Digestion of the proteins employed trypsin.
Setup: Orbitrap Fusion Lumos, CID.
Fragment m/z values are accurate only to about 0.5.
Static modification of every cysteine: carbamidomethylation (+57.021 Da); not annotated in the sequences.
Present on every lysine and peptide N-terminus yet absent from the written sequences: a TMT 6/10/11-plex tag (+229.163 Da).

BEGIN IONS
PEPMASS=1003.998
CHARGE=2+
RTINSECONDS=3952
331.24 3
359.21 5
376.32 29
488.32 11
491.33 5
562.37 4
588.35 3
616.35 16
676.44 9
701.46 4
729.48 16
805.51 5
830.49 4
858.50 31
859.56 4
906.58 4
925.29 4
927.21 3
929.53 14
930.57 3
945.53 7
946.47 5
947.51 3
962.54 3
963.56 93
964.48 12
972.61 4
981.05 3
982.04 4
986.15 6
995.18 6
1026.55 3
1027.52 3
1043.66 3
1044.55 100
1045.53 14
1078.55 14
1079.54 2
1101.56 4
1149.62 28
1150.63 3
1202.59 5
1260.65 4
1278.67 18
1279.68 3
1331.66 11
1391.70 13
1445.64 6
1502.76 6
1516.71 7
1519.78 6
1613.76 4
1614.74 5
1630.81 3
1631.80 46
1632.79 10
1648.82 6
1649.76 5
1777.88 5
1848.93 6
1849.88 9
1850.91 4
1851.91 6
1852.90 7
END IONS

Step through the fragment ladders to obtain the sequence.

The precursor sits at m/z 1003.998 with charge 2+, so the neutral mass is 2005.981 Da.

y series | from C-terminus | start H2O + H+ (19.018):
y1 376.32: +357.30 = K(+229.16)
y2 491.33: +115.01 = D
y3 562.37: +71.04 = A
y4 676.44: +114.07 = N
y5 805.51: +129.07 = E
y6 906.58: +101.07 = T
y7 963.56: +56.98 = G
y8 1078.55: +114.99 = D
y9 1149.62: +71.07 = A
y10 1278.67: +129.05 = E
y11 1391.70: +113.03 = L/I
y12 1519.78: +128.08 = Q
y13 1648.82: +129.04 = E
Intact peptide (MH+) less the final y ion: 358.17 = E with the terminal +229.16

Series: b; read from: N-terminus; start: a proton (1.007):
b2 488.32: +487.31 = possibly E + E, after taking off the terminal +229.16
b3 616.35: +128.03 = Q
b4 729.48: +113.13 = L/I
b5 858.50: +129.02 = E
b6 929.53: +71.03 = A
b7 1044.55: +115.02 = D
b8 1101.56: +57.01 = G
b9 1202.59: +101.03 = T
b10 1331.66: +129.07 = E
b11 1445.64: +113.98 = N
b12 1516.71: +71.07 = A
b13 1631.80: +115.09 = D
Remainder from the last b ion to MH+ minus water: 357.18 = K(+229.16)

The peptide matched here is EEQLEADGTENADK; its mass is calculated as 2005.985 Da. The steps do not tell L from I, so the letters chosen there are not shown by the ladders.

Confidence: confident
Assignments: a1 at 331.24; y1 at 376.32; b2 at 488.32; y2 at 491.33; y3 at 562.37; a3 at 588.35; b3 at 616.35; y4 at 676.44; a4 at 701.46; b4 at 729.48; y5 at 805.51; a5 at 830.49; b5 at 858.50; b5 iso1 at 859.56; y6 at 906.58; b6 at 929.53; b6 iso1 at 930.57; y7-H2O at 945.53; y7 at 963.56; y7 iso1 at 964.48; prec-H2O²⁺ at 995.18; b7-H2O at 1026.55; b7 at 1044.55; b7 iso1 at 1045.53; y8 at 1078.55; y8 iso1 at 1079.54; b8 at 1101.56; y9 at 1149.62; y9 iso1 at 1150.63; b9 at 1202.59; y10-H2O at 1260.65; y10 at 1278.67; y10 iso1 at 1279.68; b10 at 1331.66; y11 at 1391.70; b11 at 1445.64; y12-NH3 at 1502.76; b12 at 1516.71; y12 at 1519.78; b13-H2O at 1613.76; b13-NH3 at 1614.74; y13-H2O at 1630.81; b13 at 1631.80; b13 iso1 at 1632.79; y13 at 1648.82; y13 iso1 at 1649.76